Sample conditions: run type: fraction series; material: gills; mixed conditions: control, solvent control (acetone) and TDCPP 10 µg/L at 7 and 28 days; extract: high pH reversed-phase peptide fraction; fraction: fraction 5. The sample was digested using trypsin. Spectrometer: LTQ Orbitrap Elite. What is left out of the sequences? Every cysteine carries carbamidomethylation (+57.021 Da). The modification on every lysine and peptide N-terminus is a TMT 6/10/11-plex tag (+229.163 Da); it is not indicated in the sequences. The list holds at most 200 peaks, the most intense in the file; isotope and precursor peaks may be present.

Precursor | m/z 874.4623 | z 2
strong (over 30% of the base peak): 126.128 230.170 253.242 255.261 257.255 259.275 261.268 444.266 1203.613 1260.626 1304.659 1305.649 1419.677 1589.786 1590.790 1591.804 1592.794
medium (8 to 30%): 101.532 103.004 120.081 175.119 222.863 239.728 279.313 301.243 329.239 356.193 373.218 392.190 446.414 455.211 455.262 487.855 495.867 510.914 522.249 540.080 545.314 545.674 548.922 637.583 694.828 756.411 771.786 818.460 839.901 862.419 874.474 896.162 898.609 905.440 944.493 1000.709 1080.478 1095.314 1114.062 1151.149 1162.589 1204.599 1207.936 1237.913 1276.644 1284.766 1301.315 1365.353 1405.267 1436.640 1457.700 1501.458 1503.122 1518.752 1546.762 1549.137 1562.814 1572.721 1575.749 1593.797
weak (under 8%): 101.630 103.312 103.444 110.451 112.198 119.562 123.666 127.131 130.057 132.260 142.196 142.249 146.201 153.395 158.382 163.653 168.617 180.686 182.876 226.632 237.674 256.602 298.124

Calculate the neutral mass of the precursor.
That works out to 1746.910 Da: (m/z − 1.00728) × 2.

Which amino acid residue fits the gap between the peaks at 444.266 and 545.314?
A residue mass of 101.048, that of threonine (T), matches the observed gap of 101.048.

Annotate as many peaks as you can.
immonium F 120.081 | reporter 126.128 | reporter 127.131 | y1 175.119 | cleaved tag 230.170 | a1 301.243 | b1 329.239 | y3-NH3 356.193 | y3 373.218 | b2 444.266 | y4-NH3 455.262 | b3 545.314 | b5 756.411 | b7 944.493 | b9 1162.589 | y11 1203.613 | b10 1276.644 | y12 1304.659 | y13 1419.677

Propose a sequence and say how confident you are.
VDTPNSTAFNVPTR (almost certain)

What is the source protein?
RING-type E3 ubiquitin transferase (MGAL_10B023294, A0A8B6BXJ8), residues 14 to 27 (not unique: other genes encoding it, 1).

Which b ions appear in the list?
b1, b2, b3, b5, b7, b9 and b10.

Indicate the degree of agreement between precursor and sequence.
Theory gives m/z 874.4625; the error is then -0.2 ppm.

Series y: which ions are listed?
y1, y3, y11, y12 and y13.